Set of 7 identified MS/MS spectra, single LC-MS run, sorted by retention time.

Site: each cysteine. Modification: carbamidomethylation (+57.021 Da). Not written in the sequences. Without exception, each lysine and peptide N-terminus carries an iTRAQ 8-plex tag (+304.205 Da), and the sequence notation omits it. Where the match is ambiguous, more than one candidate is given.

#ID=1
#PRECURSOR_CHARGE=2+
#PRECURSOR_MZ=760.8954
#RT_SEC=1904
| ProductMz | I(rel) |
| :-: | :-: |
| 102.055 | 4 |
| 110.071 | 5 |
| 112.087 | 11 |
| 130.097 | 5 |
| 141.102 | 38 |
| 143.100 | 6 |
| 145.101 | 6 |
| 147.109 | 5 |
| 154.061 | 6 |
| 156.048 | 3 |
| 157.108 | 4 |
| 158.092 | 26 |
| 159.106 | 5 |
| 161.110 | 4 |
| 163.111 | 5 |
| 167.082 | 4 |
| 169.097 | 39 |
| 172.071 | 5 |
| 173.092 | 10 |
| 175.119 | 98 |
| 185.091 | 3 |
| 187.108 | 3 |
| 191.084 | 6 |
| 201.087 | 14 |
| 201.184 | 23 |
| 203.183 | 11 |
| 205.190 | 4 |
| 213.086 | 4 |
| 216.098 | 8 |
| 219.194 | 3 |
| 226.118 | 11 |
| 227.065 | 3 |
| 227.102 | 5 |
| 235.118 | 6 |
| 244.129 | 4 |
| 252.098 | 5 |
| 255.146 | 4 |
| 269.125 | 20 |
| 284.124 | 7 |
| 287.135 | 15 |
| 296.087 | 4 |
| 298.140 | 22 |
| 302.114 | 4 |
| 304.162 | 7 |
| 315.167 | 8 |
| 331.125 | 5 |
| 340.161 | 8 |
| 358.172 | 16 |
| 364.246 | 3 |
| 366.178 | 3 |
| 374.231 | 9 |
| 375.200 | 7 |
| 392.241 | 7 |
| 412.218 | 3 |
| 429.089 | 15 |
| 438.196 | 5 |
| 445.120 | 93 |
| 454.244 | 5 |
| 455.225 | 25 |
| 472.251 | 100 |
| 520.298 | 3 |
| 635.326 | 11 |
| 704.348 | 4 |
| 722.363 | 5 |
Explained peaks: 175.119 y1 +R, 304.162 y2 +E, 375.200 y3 +A, 472.251 y4 +P, 392.241 b1 +S, 520.298 b2 +Q, 635.326 b3 +D, 722.363 b4 +S, 157.108 y1-H2O, 158.092 y1-NH3, 287.135 y2-NH3, 358.172 y3-NH3, 454.244 y4-H2O, 455.225 y4-NH3, 704.348 b4-H2O, 364.246 a1, 141.102 int PA-CO, 169.097 int PA, 173.092 int AE-CO, 185.091 int DP-CO, 187.108 int SV, 201.087 int AE, 213.086 int DP, 284.124 int DPA, 298.140 int PAE, 331.125 int QDS, 102.055 immonium E, 112.087 immonium R-NH3
Putative IDs: {"SQDSVLDPAER": "99%"}
Chemical formula: C56[13C]7H105N18[15N]O24
Theoretical neutral mass: 1519.7785 Da
Precursor mass error: -1.5 ppm
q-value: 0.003
Measured neutral mass: 1519.776 Da

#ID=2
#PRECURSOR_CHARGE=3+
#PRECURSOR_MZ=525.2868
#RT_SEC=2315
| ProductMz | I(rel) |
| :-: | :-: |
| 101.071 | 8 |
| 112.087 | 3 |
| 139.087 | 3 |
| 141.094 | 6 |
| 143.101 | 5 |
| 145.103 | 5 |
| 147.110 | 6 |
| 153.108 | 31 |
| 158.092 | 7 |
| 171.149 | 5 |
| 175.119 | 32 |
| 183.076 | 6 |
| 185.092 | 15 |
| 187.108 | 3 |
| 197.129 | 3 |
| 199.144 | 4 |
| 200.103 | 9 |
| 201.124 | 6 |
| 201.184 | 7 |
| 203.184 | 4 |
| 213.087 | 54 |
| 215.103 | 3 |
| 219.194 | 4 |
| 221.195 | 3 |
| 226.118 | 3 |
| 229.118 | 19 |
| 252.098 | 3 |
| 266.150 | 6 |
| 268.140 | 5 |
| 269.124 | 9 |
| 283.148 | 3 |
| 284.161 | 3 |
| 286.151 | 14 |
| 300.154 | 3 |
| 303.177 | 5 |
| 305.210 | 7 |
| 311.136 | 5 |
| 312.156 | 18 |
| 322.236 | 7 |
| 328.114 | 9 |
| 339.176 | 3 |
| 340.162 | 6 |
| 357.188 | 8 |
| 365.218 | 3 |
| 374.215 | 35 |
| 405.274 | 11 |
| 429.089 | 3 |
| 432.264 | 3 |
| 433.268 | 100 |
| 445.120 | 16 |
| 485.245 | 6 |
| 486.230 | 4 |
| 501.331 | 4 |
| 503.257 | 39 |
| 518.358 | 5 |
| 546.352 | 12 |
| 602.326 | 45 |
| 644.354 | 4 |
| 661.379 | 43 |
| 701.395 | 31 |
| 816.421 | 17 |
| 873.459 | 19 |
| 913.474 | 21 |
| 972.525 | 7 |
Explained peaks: 175.119 y1 +R, 303.177 y2 +Q, 374.215 y3 +A, 503.257 y4 +E, 602.326 y5 +V, 701.395 y6 +V, 816.421 y7 +D, 913.474 y8 +P, 433.268 b1 +Q, 546.352 b2 +I, 661.379 b3 +D, 873.459 b5 +PD, 972.525 b6 +V, 158.092 y1-NH3, 286.151 y2-NH3, 357.188 y3-NH3, 485.245 y4-H2O, 486.230 y4-NH3, 644.354 b3-NH3, 405.274 a1, 518.358 a2, 171.149 int VV-CO, 185.092 int DP-CO, 187.108 int DV-CO, 199.144 int VV, 200.103 int AQ, 201.124 int ID-CO, 213.087 int DP, 215.103 int DV, 229.118 int ID, 300.154 int VEA, 312.156 int PDV, 328.114 int DPD, 101.071 immonium Q, 112.087 immonium R-NH3, 305.210 intact tag
Putative IDs: {"QIDPDVVEAQR": "99%"}
Chemical formula: C60[13C]7H112N19[15N]O23
Theoretical neutral mass: 1572.8414 Da
Precursor mass error: -1.8 ppm
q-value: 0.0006
Measured neutral mass: 1572.839 Da

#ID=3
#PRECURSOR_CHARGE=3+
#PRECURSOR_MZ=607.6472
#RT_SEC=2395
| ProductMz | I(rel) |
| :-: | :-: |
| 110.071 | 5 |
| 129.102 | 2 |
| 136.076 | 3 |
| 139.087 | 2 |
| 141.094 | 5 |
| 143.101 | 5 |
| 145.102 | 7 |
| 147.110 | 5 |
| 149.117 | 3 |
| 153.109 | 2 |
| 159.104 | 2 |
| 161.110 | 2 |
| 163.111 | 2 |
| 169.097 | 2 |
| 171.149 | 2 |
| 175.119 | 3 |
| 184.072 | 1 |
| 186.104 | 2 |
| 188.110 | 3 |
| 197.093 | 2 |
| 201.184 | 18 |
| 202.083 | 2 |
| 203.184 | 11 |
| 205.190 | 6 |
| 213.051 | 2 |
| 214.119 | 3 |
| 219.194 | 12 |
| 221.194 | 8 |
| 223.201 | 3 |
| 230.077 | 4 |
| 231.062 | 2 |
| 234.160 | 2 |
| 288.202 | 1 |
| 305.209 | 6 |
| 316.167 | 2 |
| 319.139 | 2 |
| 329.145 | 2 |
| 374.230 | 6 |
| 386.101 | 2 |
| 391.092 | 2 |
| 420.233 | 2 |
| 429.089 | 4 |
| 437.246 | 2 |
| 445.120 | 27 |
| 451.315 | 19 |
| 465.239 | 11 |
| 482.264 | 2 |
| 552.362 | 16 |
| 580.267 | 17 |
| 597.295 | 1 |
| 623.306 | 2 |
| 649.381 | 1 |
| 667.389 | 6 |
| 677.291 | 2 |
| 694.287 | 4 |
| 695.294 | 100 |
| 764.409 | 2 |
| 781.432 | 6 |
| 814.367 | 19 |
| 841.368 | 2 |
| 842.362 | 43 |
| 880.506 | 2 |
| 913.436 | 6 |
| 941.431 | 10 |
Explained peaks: 451.315 y1 +K, 552.362 y2 +T, 667.389 y3 +D, 781.432 y4 +N, 880.506 y5 +V, 465.239 b1 +C, 580.267 b2 +D, 695.294 b3 +D, 842.362 b4 +F, 941.431 b5 +V, 649.381 y3-H2O, 764.409 y4-NH3, 437.246 a1, 814.367 a4, 913.436 a5, 202.083 int ND-CO, 214.119 int VN, 230.077 int ND, 231.062 int DD, 329.145 int VND, 305.209 intact tag
Putative IDs: {"CDDFVVNDTK": "99%"}
Chemical formula: C64[13C]14H125N19[15N]2O26S
Theoretical neutral mass: 1819.9236 Da
Precursor mass error: -2.1 ppm
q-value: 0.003
Measured neutral mass: 1819.920 Da

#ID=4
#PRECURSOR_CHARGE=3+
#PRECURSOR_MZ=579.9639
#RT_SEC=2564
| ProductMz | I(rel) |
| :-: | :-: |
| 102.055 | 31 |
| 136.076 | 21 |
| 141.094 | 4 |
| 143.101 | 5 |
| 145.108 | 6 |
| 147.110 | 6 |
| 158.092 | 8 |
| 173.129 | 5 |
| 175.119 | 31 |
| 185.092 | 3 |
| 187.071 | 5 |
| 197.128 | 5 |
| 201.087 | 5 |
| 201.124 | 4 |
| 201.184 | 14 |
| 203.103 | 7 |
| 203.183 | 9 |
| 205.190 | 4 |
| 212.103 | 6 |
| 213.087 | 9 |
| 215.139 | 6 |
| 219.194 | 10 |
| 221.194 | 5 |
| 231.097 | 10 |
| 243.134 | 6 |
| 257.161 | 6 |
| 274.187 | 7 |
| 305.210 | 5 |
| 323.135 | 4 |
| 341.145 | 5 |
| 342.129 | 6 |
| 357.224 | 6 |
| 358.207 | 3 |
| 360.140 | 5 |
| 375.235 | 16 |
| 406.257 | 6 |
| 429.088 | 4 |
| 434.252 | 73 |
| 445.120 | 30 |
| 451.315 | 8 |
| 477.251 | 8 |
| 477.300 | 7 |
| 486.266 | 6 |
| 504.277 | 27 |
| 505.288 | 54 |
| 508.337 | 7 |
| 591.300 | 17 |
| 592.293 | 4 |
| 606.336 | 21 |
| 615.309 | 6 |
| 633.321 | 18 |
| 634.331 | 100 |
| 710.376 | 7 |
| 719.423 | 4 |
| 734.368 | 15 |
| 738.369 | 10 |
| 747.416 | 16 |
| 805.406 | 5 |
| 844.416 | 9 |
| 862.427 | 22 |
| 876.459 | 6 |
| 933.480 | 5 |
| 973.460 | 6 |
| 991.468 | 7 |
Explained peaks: 175.119 y1 +R, 274.187 y2 +V, 375.235 y3 +T, 504.277 y4 +E, 633.321 y5 +E, 734.368 y6 +T, 805.406 y7 +A, 862.427 y8 +G, 991.468 y9 +E, 434.252 b1 +E, 505.288 b2 +A, 634.331 b3 +E, 747.416 b4 +L, 876.459 b5 +E, 933.480 b6 +G, 158.092 y1-NH3, 257.161 y2-NH3, 357.224 y3-H2O, 358.207 y3-NH3, 486.266 y4-H2O, 615.309 y5-H2O, 844.416 y8-H2O, 973.460 y9-H2O, 406.257 a1, 477.300 a2, 606.336 a3, 719.423 a4, 173.129 int TV-CO, 187.071 int EG, 201.087 int AE, 201.124 int TV, 203.103 int TE-CO, 213.087 int TE-H2O, 215.139 int EL-CO, 231.097 int TE, 243.134 int EL, 342.129 int TEE-H2O, 360.140 int TEE, 102.055 immonium E, 305.210 intact tag
Putative IDs: {"EAELEGATEETVR": "99%"}
Chemical formula: C65[13C]7H120N19[15N]O29
Theoretical neutral mass: 1736.8735 Da
Precursor mass error: -2.1 ppm
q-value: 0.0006
Measured neutral mass: 1736.870 Da

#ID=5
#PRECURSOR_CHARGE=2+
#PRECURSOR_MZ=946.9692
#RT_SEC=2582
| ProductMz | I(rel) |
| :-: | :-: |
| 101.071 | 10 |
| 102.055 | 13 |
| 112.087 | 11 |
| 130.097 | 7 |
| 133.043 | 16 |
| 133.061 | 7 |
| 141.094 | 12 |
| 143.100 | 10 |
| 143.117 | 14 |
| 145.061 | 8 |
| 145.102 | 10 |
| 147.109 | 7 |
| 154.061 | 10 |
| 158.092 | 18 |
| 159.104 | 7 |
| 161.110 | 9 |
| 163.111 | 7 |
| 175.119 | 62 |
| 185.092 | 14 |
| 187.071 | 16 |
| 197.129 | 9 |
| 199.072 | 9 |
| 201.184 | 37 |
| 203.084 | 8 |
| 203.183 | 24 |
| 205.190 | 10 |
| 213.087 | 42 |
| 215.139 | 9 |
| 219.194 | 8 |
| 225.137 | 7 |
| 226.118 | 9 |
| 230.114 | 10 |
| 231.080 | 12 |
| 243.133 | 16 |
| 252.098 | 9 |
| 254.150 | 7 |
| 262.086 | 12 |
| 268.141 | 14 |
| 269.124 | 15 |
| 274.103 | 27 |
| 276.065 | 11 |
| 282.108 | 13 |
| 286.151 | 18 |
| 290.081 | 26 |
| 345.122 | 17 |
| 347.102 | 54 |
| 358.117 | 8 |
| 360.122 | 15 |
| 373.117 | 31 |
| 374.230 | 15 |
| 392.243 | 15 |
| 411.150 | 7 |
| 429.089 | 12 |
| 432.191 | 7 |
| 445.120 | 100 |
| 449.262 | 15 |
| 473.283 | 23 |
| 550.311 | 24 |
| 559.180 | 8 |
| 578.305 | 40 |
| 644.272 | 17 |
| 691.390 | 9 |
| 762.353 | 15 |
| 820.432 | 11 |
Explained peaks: 175.119 y1 +R, 473.283 y4 +GLQ, 762.353 y6 +CE, 392.243 b1 +S, 449.262 b2 +G, 578.305 b3 +E, 691.390 b4 +L, 820.432 b5 +E, 158.092 y1-NH3, 286.151 y2-NH3, 550.311 a3, 347.102 int CEG, 373.117 int PDC, 559.180 int PDCEG, 101.071 immonium Q, 102.055 immonium E, 112.087 immonium R-NH3, 133.043 immonium C(cam)
Putative IDs: {"SGELEVPDCEGLQR": "99%"}
Chemical formula: C71[13C]7H129N22[15N]O29S
Theoretical neutral mass: 1891.9252 Da
Precursor mass error: -0.7 ppm
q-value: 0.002
Measured neutral mass: 1891.924 Da

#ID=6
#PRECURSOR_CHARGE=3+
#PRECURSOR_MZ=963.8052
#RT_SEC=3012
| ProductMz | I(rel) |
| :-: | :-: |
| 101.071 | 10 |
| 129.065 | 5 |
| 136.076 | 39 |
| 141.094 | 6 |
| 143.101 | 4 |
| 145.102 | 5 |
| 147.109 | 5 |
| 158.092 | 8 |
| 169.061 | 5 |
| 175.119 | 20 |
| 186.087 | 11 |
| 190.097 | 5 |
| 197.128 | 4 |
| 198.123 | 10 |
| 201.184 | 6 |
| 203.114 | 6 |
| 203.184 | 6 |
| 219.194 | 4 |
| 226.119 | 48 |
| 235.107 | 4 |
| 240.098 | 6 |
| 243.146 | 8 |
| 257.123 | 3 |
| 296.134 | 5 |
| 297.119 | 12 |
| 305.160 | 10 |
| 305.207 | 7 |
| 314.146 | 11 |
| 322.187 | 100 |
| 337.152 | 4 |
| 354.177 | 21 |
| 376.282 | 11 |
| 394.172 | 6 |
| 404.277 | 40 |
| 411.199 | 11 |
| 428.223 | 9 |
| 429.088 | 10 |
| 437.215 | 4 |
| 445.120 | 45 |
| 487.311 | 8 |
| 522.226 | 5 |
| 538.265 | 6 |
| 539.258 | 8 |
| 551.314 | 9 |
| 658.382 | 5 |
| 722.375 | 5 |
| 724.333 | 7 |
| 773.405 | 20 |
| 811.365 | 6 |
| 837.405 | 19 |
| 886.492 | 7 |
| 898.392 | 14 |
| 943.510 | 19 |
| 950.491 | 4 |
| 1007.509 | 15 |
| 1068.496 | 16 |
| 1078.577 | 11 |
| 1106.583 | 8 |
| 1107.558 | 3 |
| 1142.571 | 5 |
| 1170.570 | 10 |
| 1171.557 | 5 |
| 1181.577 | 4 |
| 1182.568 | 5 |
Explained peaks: 175.119 y1 +R, 322.187 y2 +F, 437.215 y3 +D, 538.265 y4 +T, 724.333 y6 +GE, 811.365 y7 +S, 898.392 y8 +S, 1068.496 y10 +GL, 1181.577 y11 +L, 404.277 b1 +V, 551.314 b2 +M(+15.99), 722.375 b4 +GN, 837.405 b5 +D, 950.491 b6 +L, 1007.509 b7 +G, 1170.570 b8 +Y, 158.092 y1-NH3, 305.160 y2-NH3, 487.311 b2-CH4SO, 658.382 b4-CH4SO, 773.405 b5-CH4SO, 886.492 b6-CH4SO, 943.510 b7-CH4SO, 1106.583 b8-CH4SO, 376.282 a1, 1142.571 a8, 186.087 int QG, 198.123 int PQ-CO, 226.119 int PQ, 257.123 int QQ, 314.146 int QQG, 354.177 int PQQ, 411.199 int PQQG, 539.258 int PQQGQ, 101.071 immonium Q, 136.076 immonium Y, 305.207 intact tag, 1171.557 b8 isotope, 1182.568 y11 isotope
Putative IDs: {"VM(+15.99)GNDLGYPQQGQLGLSSGETDFR": "99%"}
Chemical formula: C116[13C]7H193N34[15N]O43S
Theoretical neutral mass: 2888.3917 Da
Precursor mass error: +0.7 ppm
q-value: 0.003
Measured neutral mass: 2888.394 Da

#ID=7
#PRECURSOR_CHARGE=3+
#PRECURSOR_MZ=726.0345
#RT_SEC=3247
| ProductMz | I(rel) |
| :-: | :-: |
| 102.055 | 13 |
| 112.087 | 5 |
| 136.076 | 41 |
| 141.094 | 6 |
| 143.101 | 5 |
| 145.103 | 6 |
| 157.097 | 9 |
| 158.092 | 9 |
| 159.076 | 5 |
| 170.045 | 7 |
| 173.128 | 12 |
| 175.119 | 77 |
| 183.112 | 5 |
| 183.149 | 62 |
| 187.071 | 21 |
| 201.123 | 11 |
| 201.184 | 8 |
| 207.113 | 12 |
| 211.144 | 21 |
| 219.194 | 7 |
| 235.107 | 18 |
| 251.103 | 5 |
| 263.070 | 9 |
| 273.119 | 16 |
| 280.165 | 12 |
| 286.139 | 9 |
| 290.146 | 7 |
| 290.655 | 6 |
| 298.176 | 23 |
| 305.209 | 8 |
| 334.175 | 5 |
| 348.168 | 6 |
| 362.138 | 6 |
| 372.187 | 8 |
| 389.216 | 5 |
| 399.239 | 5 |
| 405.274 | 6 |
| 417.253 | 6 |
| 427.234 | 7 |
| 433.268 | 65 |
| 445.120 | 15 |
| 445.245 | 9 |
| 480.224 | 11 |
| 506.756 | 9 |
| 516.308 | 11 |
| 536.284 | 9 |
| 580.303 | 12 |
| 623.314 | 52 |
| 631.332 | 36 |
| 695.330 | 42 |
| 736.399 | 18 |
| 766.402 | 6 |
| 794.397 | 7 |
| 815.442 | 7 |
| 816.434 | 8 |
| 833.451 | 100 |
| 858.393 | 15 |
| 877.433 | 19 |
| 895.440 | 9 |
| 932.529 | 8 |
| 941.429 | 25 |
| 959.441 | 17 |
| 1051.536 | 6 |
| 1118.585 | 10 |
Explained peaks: 175.119 y1 +R, 290.146 y2 +D, 389.216 y3 +V, 536.284 y4 +F, 623.314 y5 +S, 736.399 y6 +I, 833.451 y7 +P, 932.529 y8 +V, 1118.585 y10 +GE, 433.268 b1 +Q, 580.303 b2 +M(+15.99), 695.330 b3 +D, 858.393 b4 +Y, 959.441 b5 +T, 158.092 y1-NH3, 273.119 y2-NH3, 372.187 y3-NH3, 815.442 y7-H2O, 816.434 y7-NH3, 516.308 b2-CH4SO, 631.332 b3-CH4SO, 794.397 b4-CH4SO, 895.440 b5-CH4SO, 941.429 b5-H2O, 1051.536 b7-CH4SO, 405.274 a1, 157.097 int VG, 159.076 int GE-CO, 173.128 int TV-CO, 183.112 int TV-H2O, 183.149 int PI-CO, 187.071 int GE, 201.123 int TV, 207.113 int SF-CO, 211.144 int PI, 235.107 int SF, 263.070 int M(+15.99)D, 280.165 int PIS-H2O, 286.139 int VGE, 298.176 int PIS, 334.175 int SFV, 445.245 int PISF, 102.055 immonium E, 112.087 immonium R-NH3, 136.076 immonium Y, 305.209 intact tag
Putative IDs: {"QM(+15.99)DYTVGEVPISFVDR": "99%"}
Chemical formula: C89[13C]7H150N23[15N]O31S
Theoretical neutral mass: 2175.0825 Da
Precursor mass error: -0.4 ppm
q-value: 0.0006
Measured neutral mass: 2175.082 Da

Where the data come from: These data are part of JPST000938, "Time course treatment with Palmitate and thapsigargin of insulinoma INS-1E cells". The biological source of the sample is Rattus rattus. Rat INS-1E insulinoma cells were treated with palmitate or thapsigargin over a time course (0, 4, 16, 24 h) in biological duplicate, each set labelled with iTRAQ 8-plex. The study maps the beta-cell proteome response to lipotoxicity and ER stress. Conditions of this sample: material: INS-1E insulinoma cells; strain: INS-1E. Enzyme used for proteolysis: trypsin. MS instrument: LTQ Orbitrap Velos | fragmentation: HCD.